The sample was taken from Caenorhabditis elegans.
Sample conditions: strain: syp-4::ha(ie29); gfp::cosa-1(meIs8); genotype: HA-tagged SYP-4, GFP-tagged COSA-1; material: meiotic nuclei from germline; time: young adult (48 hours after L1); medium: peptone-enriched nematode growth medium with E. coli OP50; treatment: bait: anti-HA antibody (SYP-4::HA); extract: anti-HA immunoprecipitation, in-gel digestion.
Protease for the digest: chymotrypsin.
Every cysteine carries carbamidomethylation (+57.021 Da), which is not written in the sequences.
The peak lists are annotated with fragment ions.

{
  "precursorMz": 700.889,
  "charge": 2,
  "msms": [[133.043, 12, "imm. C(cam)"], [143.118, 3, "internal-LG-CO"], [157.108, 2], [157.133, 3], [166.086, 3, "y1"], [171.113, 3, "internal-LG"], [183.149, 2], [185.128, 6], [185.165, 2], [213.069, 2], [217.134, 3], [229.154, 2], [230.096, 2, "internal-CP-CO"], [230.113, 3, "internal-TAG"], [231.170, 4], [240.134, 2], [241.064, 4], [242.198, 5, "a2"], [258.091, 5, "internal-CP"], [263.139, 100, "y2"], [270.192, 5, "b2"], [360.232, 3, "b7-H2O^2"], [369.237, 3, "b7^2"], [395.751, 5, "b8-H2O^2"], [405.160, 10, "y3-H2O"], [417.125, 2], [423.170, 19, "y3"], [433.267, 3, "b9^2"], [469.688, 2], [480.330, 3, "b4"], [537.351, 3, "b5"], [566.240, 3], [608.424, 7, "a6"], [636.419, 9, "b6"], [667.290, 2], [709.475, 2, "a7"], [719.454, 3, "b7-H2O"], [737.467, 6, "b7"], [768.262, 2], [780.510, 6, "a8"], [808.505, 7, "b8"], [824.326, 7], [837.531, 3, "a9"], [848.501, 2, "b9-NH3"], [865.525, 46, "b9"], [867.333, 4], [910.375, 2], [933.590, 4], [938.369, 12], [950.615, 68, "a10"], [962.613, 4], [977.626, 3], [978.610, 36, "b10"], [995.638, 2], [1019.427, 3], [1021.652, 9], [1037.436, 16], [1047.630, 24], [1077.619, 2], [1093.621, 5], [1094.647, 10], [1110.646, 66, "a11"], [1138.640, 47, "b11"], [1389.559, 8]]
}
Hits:
- RIPLGVTAGICPF (prob. 0.99)
Formula: C64H105N17O16S | Calculated mass: 1399.7646 Da | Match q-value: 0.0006 | Protein: Probable methylmalonate-semialdehyde/malonate-semialdehyde dehydrogenase [acylating], mitochondrial (alh-8, P52713) | Location: 163-175 | Measured neutral mass: 1399.763 Da